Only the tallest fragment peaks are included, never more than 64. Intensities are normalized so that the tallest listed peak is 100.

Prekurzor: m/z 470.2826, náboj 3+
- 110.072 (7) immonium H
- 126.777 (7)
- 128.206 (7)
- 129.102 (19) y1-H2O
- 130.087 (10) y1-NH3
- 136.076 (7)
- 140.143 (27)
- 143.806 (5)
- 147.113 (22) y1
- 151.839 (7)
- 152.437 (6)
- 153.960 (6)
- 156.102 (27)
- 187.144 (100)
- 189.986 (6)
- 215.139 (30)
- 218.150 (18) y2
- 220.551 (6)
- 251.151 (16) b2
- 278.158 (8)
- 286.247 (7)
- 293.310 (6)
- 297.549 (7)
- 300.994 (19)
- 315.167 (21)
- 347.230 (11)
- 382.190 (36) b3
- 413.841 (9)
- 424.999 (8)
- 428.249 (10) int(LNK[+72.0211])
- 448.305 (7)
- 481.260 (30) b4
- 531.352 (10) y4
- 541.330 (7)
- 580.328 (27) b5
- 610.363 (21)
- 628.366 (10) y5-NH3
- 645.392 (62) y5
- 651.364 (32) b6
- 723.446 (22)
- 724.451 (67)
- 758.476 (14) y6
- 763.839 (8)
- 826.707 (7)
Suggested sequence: LHMVVALNK[+72.0211]LAK (confidence 0.90)
Calculated monoisotopic mass: 1407.8272 Da
Mass error: -0.9 ppm
Share of listed intensity explained: 40%
Cleavages seen: 9 of 11
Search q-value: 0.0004
Observed mass: 1407.826 Da
Order not shown by the fragments: L1-H2, K9-L10

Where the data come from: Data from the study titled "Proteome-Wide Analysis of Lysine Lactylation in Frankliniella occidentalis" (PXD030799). The material is from Frankliniella sp. BIOUG14947-G11. Recorded for this sample: material: whole insect; extract: anti-lactyllysine immunoaffinity enrichment. The proteins underwent trypsin digestion. Fragmentation was carried out by HCD, with Q Exactive HF as the instrument.